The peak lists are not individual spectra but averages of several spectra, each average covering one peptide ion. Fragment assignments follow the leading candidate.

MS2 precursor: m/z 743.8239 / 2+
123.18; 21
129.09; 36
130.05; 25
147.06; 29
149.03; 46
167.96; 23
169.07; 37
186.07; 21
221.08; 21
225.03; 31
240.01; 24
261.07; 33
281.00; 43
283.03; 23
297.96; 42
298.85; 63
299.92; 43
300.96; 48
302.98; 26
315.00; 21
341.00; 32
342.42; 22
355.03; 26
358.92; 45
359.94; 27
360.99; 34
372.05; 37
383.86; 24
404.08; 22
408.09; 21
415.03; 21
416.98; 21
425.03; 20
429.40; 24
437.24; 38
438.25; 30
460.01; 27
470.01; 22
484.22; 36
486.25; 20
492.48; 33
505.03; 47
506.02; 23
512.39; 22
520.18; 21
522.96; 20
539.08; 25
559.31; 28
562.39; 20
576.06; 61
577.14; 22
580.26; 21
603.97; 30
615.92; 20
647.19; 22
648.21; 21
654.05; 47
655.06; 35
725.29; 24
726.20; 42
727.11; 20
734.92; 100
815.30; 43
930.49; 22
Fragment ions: y1 at 147.06, y2 at 261.07, y4 at 505.03, y5 at 576.06, y6 at 647.19, y8 at 815.30, y8++ at 408.09, y9 at 930.49, b2 at 186.07, b3 at 315.00, b2-H2O at 167.96, b3-NH3 at 297.96, b4-H2O at 425.03, b5-H2O at 539.08, b6-H2O at 654.05, b7-H2O at 725.29, a4 at 415.03, p-H2O++ at 734.92, y5 M+1 at 577.14
Best match: QGEQNDAPAADENK (prob. 99%)
Mods: none
Calculated mass: 1485.6332 Da
Share of listed intensity explained: 33%
Bonds covered: 9 of 13
Stretches of unproven order: Q1-G2, Q4-N5, A7-P8, D11-E12

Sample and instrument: Sample origin: Zea mays. For these spectra the fragmentation method was HCD. Fragment tolerance: 0.5 m/z.